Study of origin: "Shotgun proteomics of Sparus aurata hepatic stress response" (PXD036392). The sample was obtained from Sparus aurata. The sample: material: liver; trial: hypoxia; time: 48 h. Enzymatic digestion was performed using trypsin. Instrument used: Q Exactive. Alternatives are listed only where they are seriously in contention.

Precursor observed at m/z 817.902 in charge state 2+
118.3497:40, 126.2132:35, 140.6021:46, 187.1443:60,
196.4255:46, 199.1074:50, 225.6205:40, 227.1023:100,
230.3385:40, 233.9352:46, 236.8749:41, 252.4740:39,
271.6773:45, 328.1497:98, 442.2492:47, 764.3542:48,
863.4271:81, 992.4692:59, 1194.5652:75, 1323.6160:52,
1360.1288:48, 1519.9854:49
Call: ITPETTEVEQNVM(ox)K
P(correct): 90%
Theoretical neutral mass: 1633.7869 Da | Explained intensity: 40% | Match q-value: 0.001 | Order not shown by the fragments: I1-P3, E9-K14
Fragment ions: 328.1497 (internal TPE), 863.4271 (y(7)+), 1194.5652 (y(10)+), 187.1443 (a(2)+), 992.4692 (y(8)+), 1323.6160 (y(11)+), 764.3542 (y(6)+)